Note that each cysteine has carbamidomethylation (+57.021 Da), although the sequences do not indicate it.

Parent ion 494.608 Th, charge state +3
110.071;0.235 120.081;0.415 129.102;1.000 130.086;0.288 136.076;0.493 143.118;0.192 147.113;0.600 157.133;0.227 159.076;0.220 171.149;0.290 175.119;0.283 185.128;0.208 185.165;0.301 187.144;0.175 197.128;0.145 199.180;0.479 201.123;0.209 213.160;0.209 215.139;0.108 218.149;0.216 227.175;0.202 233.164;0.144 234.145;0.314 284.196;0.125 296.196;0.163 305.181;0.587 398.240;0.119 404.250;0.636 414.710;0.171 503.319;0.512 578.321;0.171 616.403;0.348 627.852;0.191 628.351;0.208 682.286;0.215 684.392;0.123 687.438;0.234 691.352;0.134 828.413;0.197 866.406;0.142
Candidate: M(ox)NKYELALVVSAK
Confidence: firm
Not ruled out: none found
Cleavages seen: 8 of 12
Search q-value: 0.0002
From protein: Small ribosomal subunit protein bS6 (rpsF, C7G9A9)
Residues: 1-13
Taxon: Roseburia intestinalis
Stretches of unproven order: M1-E5
Peak annotations: 129.10: y(1)-H2O, 130.09: y(1)-NH3, 136.08: Imm-Y, 147.11: y(1), 201.12: y(2)-NH3, 218.15: y(2), 284.20: int. ALV, 305.18: y(3), 404.25: y(4), 503.32: y(5), 616.40: y(6), 682.29: b(5), 687.44: y(7), 866.41: b(7)

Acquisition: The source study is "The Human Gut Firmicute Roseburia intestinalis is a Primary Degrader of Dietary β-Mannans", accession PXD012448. Species sampled: Roseburia intestinalis L1-82. The sample: strain: L1-82; genome: PRJNA30005; medium: YCFA with 0.5% acetylated galactoglucomannan; time: mid-exponential phase. The enzyme used for digestion was trypsin. Fragment spectra were generated by HCD and measured on Q Exactive.